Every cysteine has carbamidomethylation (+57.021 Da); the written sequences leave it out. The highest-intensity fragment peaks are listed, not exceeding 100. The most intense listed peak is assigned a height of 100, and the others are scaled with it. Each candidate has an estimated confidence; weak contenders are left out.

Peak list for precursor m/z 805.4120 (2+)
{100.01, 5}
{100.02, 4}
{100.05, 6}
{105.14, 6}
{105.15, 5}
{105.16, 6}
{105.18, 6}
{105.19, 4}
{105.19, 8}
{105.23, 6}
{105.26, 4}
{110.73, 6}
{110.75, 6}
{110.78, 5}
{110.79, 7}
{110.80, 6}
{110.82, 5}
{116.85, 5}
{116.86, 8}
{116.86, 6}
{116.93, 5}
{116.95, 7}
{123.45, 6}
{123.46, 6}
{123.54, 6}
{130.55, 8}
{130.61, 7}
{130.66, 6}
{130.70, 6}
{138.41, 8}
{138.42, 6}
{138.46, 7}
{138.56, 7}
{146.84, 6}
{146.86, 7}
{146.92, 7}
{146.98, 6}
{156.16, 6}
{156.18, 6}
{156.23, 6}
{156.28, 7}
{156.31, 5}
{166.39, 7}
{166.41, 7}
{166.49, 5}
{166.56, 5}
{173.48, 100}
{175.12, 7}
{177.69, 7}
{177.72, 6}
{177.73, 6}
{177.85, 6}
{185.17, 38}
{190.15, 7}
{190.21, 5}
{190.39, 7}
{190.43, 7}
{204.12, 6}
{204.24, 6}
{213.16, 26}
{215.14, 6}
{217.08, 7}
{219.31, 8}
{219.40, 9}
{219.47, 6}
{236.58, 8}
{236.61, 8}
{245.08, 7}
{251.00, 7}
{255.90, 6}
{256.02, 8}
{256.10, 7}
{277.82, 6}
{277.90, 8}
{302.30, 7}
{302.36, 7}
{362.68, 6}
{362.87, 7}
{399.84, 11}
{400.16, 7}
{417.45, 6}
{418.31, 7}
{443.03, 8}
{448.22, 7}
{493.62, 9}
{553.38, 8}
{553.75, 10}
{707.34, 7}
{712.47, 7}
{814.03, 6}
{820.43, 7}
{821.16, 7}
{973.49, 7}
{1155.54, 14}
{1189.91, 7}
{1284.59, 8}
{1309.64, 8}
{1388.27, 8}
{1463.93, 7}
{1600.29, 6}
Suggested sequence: VIIEDGYLGMGSEVK - 0.90
Mods: none
Formula: C71H116N16O24S
Matched intensity: 12%
Bond coverage: 5 of 14
From protein: Aminotransferase, DegT/DnrJ/EryC1/StrS family (DVU_0075, Q72FY8)
Protein's organism: Nitratidesulfovibrio vulgaris
Residues whose order the peaks leave open: V1-I2, D5-Y7, G9-K15
Explained peaks:
* 185.17 = a2
* 213.16 = b2
* 1155.54 = y11
* 1284.59 = y12
* 707.34 = y7
* 820.43 = y8

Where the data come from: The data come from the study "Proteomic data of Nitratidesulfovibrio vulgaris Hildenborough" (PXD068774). Sample from Nitratidesulfovibrio vulgaris str. Hildenborough. Experimental condition: strain: Hildenborough DSM 644; material: whole cell pellet; treatment: no sulfamethoxazole; dose: 0 µM; medium: hydrogen, acetate, sulfate; time: day 31, late stationary phase; extract: tryptic digest of crude extract. enzyme=trypsin. Which instrument and fragmentation? Orbitrap Fusion and HCD.